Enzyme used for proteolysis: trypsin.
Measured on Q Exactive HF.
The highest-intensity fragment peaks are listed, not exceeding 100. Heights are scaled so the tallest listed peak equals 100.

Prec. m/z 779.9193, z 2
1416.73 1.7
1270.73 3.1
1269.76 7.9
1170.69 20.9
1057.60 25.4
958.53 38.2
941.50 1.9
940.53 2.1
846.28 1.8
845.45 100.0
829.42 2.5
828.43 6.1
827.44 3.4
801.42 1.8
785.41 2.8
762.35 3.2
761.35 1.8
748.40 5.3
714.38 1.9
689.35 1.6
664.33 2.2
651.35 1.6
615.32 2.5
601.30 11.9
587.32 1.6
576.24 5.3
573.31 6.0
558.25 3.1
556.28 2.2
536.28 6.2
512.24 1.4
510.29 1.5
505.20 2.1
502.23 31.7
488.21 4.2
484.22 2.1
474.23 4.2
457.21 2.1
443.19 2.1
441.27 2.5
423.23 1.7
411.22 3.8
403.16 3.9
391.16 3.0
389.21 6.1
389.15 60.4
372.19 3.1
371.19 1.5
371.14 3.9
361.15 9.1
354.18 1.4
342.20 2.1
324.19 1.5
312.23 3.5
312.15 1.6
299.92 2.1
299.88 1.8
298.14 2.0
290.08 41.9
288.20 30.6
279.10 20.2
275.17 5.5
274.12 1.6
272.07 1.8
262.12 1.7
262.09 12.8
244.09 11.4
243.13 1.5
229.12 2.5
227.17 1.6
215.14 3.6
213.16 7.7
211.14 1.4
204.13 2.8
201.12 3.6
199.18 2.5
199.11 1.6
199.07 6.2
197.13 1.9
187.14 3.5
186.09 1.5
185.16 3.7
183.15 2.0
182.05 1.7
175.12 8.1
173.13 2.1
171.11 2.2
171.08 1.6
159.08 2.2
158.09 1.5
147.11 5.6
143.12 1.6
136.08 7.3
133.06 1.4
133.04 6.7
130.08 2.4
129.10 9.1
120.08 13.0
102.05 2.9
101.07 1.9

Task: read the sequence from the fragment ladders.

For precursor m/z 779.9193 and charge 2+: neutral mass 1557.824 Da.

y ladder (C-terminus first), start = water + proton (19.018):
y1 175.12: +156.10 = R
y2 288.20: +113.08 = L/I
y ion 651.35: +363.15 = residues not identified by this step
y ion 748.40: +97.05 = P
y ion 845.45: +97.05 = P
y ion 958.53: +113.08 = L/I
y ion 1057.60: +99.07 = V
y ion 1170.69: +113.09 = L/I
y ion 1269.76: +99.07 = V
Between the last y ion and the whole peptide (MH+): 289.07 = perhaps C(+57.02) + E (order unknown)

b series, reading in from the N-terminus, initial value a proton (1.007):
b2 290.08: +289.07 = perhaps C(+57.02) + E (order unknown)
b3 389.15: +99.07 = V
b4 502.23: +113.08 = L/I
b5 601.30: +99.07 = V
b6 714.38: +113.08 = L/I

What the steps support is [gap 289.07]VLVLPP[gap 363.15]LR; they leave the rest open. L stands for leucine or isoleucine, which have the same mass.

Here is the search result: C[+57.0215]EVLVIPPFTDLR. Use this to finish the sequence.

C[+57.0215]E accounts for the 289.07 gap (calc. 289.073).
FTD accounts for the 363.15 gap (calc. 363.143).
Peptide mass: 1557.823 Da (calculated).

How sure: confident, 99%
Explained peaks: imm. E (102.05), imm. F (120.08), a1 (133.04), y1-NH3 (158.09), y1 (175.12), IP-CO internal (183.15), VL-CO internal (185.16), EV-CO internal (201.12), IP internal (211.14), VL internal (213.16), EV internal (229.12), a2 (262.09), b2-H2O (272.07), y2 (288.20), b2 (290.08), VLV internal (312.23), EVL-H2O internal (324.19), EVL internal (342.20), a3 (361.15), b3-H2O (371.14), b3 (389.15), y7++ (423.23), a4 (474.23), b4-H2O (484.22), b4 (502.23), PPFTD internal (558.25), a5 (573.31), b5 (601.30), y5 (651.35), b6 (714.38), y6 (748.40), y7-H2O (827.44), y7 (845.45), y8-H2O (940.53), y8-NH3 (941.50), y8 (958.53), y9 (1057.60), y10 (1170.69), y11 (1269.76)